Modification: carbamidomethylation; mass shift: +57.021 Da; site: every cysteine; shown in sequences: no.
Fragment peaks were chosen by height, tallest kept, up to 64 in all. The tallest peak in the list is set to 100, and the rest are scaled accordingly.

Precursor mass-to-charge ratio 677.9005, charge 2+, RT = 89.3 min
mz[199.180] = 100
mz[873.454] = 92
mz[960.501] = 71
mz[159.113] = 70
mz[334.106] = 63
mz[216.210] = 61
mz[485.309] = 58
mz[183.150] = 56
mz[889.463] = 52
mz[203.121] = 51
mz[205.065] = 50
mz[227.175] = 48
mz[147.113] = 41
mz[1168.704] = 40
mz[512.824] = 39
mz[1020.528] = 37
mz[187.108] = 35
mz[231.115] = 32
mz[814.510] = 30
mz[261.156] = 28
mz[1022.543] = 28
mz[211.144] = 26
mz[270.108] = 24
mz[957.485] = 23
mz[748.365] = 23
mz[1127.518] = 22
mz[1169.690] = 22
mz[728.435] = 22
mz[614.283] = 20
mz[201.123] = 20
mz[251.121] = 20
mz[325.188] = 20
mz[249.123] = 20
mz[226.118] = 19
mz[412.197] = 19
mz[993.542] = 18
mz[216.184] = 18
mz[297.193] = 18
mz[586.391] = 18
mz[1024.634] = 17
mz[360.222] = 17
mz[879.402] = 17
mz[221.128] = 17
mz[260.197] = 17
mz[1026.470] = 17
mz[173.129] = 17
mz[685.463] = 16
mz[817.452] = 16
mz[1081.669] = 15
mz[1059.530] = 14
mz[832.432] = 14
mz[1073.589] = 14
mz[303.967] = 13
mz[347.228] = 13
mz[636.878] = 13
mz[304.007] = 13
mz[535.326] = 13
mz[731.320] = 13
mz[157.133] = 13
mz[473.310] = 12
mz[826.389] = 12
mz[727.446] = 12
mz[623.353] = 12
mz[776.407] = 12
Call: SVSGPIEVLLVNK
Confidence: firm, 99%
Runners-up: n/a
Modified residues: none; Error: -0.2 ppm; Intensity explained: 21%; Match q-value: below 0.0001; Protein match: E2F transcription factor 4 (E2F4, F1MBE6); Location: 272-284; Protein's organism: Bos taurus; Observed mass: 1353.786 Da; Order not fixed by the main ion series: S1-V2, P5-I6
Matched peaks:
- a2, 159.113
- y1, 147.113
- y11, 1168.704
- y9(2+), 512.824
- b2, 187.108
- y7, 814.510
- y2, 261.156
- y5, 586.391
- y9, 1024.634
- y3, 360.222
- y6, 685.463
- y10, 1081.669
- y4, 473.310
Likely interfering peptide: LLTFMGMAVENK (2+, m/z 677.35): b2 227.175, y7 748.365, y8 879.402, y9 1026.470, y10 1127.518

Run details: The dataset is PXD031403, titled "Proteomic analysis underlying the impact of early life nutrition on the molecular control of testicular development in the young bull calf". The sample was obtained from Bos taurus. Recorded for this sample: material: testes parenchyma. The digestion used trypsin. Spectra were recorded on Q Exactive using HCD fragmentation.